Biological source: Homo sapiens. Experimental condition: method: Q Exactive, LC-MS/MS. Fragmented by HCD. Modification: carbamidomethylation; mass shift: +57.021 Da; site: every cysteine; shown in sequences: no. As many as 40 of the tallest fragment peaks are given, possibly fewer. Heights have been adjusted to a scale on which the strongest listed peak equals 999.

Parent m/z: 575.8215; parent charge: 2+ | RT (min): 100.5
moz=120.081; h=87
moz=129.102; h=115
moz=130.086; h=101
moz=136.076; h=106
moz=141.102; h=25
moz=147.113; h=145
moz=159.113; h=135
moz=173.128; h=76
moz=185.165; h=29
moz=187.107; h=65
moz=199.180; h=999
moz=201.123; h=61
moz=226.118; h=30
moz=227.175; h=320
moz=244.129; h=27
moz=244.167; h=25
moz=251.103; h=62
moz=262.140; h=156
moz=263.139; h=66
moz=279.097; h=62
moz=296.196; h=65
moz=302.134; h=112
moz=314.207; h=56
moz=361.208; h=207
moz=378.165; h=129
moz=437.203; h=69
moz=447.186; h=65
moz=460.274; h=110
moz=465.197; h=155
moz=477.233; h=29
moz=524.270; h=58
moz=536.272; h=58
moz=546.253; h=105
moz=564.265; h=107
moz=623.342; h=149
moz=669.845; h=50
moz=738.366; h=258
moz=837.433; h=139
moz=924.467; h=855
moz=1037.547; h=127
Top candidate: LLSVDYVVDK
Probability: 0.99
Mods: none; Formula: C53H87N11O17; Monoisotopic mass: 1149.6281 Da; Observed mass: 1149.628 Da; Order not fixed by the main ion series: none
What each peak is:
moz=120.081; h=87; assignment=?
moz=129.102; h=115; assignment=y1-H2O
moz=130.086; h=101; assignment=y1-NH3
moz=136.076; h=106; assignment=imm(Y)
moz=141.102; h=25; assignment=?
moz=147.113; h=145; assignment=y1
moz=159.113; h=135; assignment=int(SV-CO)
moz=173.128; h=76; assignment=int(LS-CO)
moz=185.165; h=29; assignment=?
moz=187.107; h=65; assignment=int(SV)
moz=199.180; h=999; assignment=a2
moz=201.123; h=61; assignment=int(LS)
moz=226.118; h=30; assignment=?
moz=227.175; h=320; assignment=b2
moz=244.129; h=27; assignment=y2-H2O
moz=244.167; h=25; assignment=?
moz=251.103; h=62; assignment=int(DY-CO)
moz=262.140; h=156; assignment=y2
moz=263.139; h=66; assignment=int(YV)
moz=279.097; h=62; assignment=int(DY)
moz=296.196; h=65; assignment=b3-H2O
moz=302.134; h=112; assignment=int(SVD)
moz=314.207; h=56; assignment=b3
moz=361.208; h=207; assignment=y3
moz=378.165; h=129; assignment=int(VDY)
moz=437.203; h=69; assignment=?
moz=447.186; h=65; assignment=?
moz=460.274; h=110; assignment=y4
moz=465.197; h=155; assignment=int(SVDY)
moz=477.233; h=29; assignment=int(VDYV)
moz=524.270; h=58; assignment=?
moz=536.272; h=58; assignment=?
moz=546.253; h=105; assignment=?
moz=564.265; h=107; assignment=?
moz=623.342; h=149; assignment=y5
moz=669.845; h=50; assignment=?
moz=738.366; h=258; assignment=y6
moz=837.433; h=139; assignment=y7
moz=924.467; h=855; assignment=y8
moz=1037.547; h=127; assignment=y9